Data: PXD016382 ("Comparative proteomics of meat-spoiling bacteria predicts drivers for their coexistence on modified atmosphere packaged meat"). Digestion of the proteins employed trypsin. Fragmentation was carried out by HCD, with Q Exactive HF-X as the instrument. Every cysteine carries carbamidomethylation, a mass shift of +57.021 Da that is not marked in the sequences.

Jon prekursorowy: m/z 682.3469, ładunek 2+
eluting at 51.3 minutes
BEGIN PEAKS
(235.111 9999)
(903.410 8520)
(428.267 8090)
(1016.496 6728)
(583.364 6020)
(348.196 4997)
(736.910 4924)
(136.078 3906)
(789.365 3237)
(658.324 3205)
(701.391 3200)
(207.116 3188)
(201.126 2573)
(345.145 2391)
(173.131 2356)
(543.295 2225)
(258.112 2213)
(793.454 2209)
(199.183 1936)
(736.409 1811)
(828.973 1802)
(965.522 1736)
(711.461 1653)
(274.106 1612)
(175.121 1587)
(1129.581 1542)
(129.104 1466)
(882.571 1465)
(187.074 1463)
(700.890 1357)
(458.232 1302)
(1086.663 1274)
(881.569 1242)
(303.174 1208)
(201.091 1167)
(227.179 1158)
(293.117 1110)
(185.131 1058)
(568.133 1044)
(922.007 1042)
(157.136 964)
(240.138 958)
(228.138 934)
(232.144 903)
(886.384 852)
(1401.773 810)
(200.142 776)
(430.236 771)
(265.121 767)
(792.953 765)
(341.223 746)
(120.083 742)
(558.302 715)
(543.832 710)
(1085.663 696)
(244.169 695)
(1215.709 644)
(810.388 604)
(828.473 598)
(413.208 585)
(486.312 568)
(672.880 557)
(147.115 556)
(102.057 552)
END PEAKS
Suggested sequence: YAILNMDDPVGR
Assignment confidence: secure
Formula: C59H94N16O19S; Calculated monoisotopic mass: 1362.6602 Da; Precursor mass error: +14.0 ppm; Intensity explained: 52%; Protein: UDP-N-acetylmuramoyl-L-alanyl-D-glutamate--2,6-diaminopimelate ligase (murE, A0AAW9JXV3); Precursor neutral mass: 1362.679 Da; Order taken from the database: Y1-A2, P9-V10
Interpreted peaks: {"imm Y": 136.078, "int. AI-CO": 157.136, "y1": 175.121, "int. AI": 185.131, "int. IL-CO": 199.183, "int. LN-CO": 200.142, "a2": 207.116, "int. IL": 227.179, "int. LN": 228.138, "y2": 232.144, "b2": 235.111, "int. ILN": 341.223, "b3": 348.196, "y4": 428.267, "y5": 543.295, "b5-NH3": 558.302, "y6": 658.324, "y7": 789.365, "y8-NH3": 886.384, "y8": 903.410, "y9": 1016.496, "y10": 1129.581}